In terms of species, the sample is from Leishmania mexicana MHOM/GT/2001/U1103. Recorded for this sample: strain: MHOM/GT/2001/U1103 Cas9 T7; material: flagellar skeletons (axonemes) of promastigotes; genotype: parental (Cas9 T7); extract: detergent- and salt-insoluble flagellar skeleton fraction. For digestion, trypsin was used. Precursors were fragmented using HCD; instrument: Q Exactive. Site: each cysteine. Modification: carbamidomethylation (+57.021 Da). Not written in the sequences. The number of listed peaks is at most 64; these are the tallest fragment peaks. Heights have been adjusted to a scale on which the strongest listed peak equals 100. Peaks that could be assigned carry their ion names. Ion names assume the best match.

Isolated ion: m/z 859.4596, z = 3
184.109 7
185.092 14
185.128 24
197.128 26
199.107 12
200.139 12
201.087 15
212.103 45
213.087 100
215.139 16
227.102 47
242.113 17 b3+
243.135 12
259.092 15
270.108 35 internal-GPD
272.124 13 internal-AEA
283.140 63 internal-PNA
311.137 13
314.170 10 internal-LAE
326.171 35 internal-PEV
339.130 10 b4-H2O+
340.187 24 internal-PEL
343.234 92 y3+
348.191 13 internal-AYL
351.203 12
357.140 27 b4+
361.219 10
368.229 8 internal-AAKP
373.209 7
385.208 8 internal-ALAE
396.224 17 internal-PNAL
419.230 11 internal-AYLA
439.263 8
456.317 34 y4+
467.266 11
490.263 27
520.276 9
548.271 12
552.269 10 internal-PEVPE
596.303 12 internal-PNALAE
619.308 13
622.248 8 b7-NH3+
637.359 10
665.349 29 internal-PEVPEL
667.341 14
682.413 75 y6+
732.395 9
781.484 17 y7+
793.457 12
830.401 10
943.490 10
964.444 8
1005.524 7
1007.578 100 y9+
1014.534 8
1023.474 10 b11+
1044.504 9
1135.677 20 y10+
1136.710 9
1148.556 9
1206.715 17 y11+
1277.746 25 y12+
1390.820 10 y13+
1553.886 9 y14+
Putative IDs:
  SGPDPNALAEAYLAAKPEVPELPVK, probability 99%
Mods: none | Chemical formula: C117H186N28O37 | Theoretical neutral mass: 2575.3534 Da | Mass error: +1.4 ppm | Matched intensity: 57% | Bonds covered: 12 of 24 | Protein: Uncharacterized protein (LMXM_16_1420, E9AQV4) | Precursor neutral mass: 2575.357 Da